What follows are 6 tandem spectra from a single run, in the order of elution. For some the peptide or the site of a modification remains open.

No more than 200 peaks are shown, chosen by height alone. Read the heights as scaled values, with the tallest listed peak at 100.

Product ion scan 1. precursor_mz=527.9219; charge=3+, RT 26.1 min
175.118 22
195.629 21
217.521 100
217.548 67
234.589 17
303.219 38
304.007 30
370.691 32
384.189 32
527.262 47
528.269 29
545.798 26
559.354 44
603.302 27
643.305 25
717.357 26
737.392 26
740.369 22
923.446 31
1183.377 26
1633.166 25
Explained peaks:
y1 175.118
y5 559.354
y10²⁺ 603.302
y12²⁺ 717.357
Peptide candidates:
#1 M(ox)DIDHEHQALVTR picked at isotope +1 (0.90)
Modified residues: oxidation on M1; Source protein: Unconventional myosin-VI (myo6a, A0A8M9PH95); Order not shown by the fragments: D2-I3, D4-Q8, A9-T12

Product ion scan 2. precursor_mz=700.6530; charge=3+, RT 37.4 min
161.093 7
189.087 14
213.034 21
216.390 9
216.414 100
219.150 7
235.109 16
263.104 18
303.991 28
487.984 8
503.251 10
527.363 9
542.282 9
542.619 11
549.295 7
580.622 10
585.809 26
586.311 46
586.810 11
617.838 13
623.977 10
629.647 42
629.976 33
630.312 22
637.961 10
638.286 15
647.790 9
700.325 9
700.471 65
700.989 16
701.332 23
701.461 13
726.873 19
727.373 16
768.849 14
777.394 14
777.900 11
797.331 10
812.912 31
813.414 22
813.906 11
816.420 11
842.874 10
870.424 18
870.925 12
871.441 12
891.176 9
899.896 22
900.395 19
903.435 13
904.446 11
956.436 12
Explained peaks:
a2 161.093
b2 189.087
y5 503.251
y18³⁺ 637.961
y15²⁺ 768.849
b16²⁺ 842.874
y17²⁺ 899.896
y17²⁺+i 900.395
y18²⁺ 956.436
Peptide candidates:
#1 TSLDFSENHN(deam)GSIGHSGPSR (0.60)
#2 TSLDFSEN(deam)HNGSIGHSGPSR (0.10)
Positional isomers that this scan does not fully resolve.

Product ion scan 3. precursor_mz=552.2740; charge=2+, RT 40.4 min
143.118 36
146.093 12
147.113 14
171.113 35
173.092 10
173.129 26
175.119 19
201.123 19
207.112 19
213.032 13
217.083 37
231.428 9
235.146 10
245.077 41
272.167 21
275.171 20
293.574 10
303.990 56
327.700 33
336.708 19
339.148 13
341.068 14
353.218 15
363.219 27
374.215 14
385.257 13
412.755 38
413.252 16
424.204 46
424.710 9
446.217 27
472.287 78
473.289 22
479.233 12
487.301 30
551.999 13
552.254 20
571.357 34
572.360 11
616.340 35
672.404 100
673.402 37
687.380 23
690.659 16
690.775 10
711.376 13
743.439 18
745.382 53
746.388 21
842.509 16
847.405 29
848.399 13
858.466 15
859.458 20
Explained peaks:
y1 175.119
a2 217.083
b2 245.077
y3 374.215
y4 487.301
y5 616.340
y6 745.382
y6+i 746.388
y7 858.466
Peptide candidates:
#1 DELEEIQAR picked at isotope +1 (0.99)
Modified residues: none; Source protein: NADH-cytochrome b5 reductase (cyb5r1, Q7ZVF8); Order not shown by the fragments: D1-E2, Q7-A8

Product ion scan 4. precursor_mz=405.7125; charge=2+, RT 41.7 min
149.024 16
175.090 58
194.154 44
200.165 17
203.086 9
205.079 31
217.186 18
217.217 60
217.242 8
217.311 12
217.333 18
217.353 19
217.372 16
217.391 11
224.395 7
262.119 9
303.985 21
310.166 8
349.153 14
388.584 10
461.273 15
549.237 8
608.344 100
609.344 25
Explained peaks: nothing assigned
Peptide candidates: no reliable match

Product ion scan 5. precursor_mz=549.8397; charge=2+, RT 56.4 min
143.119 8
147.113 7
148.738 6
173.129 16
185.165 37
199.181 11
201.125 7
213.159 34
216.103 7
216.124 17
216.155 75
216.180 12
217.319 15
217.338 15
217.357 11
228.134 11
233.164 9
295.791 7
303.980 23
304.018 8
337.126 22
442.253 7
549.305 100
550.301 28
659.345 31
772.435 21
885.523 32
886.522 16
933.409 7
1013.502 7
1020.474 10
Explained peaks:
y1 147.113
a2 185.165
b2 213.159
y7 659.345
y8 772.435
y9 885.523
y9+i 886.522
Peptide candidates:
#1 IVLLGQNGVGK picked at isotope +1 (0.90)
Modified residues: none; Source protein: GTP-binding protein REM 2 (rem2, B0R168); Order not shown by the fragments: I1-V2, G5-G10

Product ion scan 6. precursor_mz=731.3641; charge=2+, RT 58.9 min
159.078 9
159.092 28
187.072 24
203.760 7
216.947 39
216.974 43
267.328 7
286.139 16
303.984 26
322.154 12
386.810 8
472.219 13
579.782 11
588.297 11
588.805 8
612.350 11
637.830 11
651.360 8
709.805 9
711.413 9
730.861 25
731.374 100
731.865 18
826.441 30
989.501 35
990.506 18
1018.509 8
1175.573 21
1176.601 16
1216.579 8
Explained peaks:
a2 159.078
imm(W) 159.092
b2 187.072
b3 286.139
b4 472.219
y9-NH3²⁺ 579.782
y9²⁺ 588.297
y9²⁺+i 588.805
y5 612.350
y10²⁺ 637.830
y6 711.413
p²⁺ 730.861
y7 826.441
y8 989.501
y8+i 990.506
y9 1175.573
Peptide candidates:
#1 GEVWYDVHSLQK picked at isotope +1 (0.99)
Modified residues: none; Source protein: Uncharacterized protein isoform X1 (ganaba, A0AC58JGY4); Order not shown by the fragments: G1-E2, H8-K12

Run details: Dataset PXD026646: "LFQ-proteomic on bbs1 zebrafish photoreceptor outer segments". Origin (species): Danio rerio. Outer segments isolated from dissected retinae, sucrose gradient enrichment, iST kit digestion (trypsin), iRT spike-in; nanoLC C18 (M-Class) on Q Exactive HF-X, DDA top20 HCD, label-free quantification. Sample conditions: material: photoreceptor outer segments (retina); genotype: bbs1 knockout; time: adult, 5 months; extract: sucrose gradient enriched outer segments. Cleavage enzyme: trypsin. Method used for fragmentation: HCD.